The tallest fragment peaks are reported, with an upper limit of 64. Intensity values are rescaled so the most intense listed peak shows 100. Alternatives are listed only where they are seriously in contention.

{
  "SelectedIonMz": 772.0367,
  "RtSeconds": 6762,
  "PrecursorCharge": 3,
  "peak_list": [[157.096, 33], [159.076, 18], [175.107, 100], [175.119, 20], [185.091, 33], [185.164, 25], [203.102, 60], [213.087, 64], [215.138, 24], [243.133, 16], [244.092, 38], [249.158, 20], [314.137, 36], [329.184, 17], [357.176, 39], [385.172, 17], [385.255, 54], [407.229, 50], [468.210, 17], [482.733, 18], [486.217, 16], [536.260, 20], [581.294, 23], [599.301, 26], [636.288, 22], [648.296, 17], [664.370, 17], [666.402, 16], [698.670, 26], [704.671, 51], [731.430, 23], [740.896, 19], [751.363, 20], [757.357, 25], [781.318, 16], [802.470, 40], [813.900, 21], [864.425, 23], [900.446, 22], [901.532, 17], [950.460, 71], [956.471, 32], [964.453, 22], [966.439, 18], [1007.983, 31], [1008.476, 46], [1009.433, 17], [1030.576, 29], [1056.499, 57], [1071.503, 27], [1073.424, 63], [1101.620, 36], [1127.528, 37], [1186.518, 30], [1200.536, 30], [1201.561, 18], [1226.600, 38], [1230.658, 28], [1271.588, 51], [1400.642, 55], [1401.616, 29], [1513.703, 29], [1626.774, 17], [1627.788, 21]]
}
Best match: TTPDTATLLEAEDYEKEPYK (confidence 98%)
Monoisotopic mass: 2313.0900 Da | Precursor mass error: -0.7 ppm | Cleavages seen: 13 of 19 | Protein match: Beta sliding clamp (dnaN, O67725) | Organism: Aquifex aeolicus | Order taken from the database: T5-A6, Y14-E15, K16-E17, P18-K20
Marked peaks: a2+ 175.107; b2-H2O+ 185.091; b2+ 203.102; int TPD 314.137; int PDTA 385.172; y3+ 407.229; int PDTAT 486.217; y8++ 536.260; int PDTATL 599.301; y10++ 636.288; y5+ 664.370; y18+++ 704.671; y12++ 757.357; y13++ 813.900; y14++ 864.425; y16++ 950.460; y7+ 956.471; y17++ 1007.983; y17++ isotope 1008.476; y18++ 1056.499; y8+ 1071.503; y9+ 1200.536; y10+ 1271.588; y11+ 1400.642; y12+ 1513.703; y13+ 1626.774; y13+ isotope 1627.788

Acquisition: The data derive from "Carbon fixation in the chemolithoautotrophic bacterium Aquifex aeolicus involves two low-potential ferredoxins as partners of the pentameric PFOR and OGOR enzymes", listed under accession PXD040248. The sample analysed here came from Aquifex aeolicus. Sample conditions: strain: VF5; material: cells; medium: SME mineral medium with thiosulfate under H2/CO2; time: late exponential phase; extract: total protein extract (5% SDS), S-Trap digestion. The digest was prepared with trypsin. The instrument in this experiment was Q Exactive; ions were fragmented by HCD.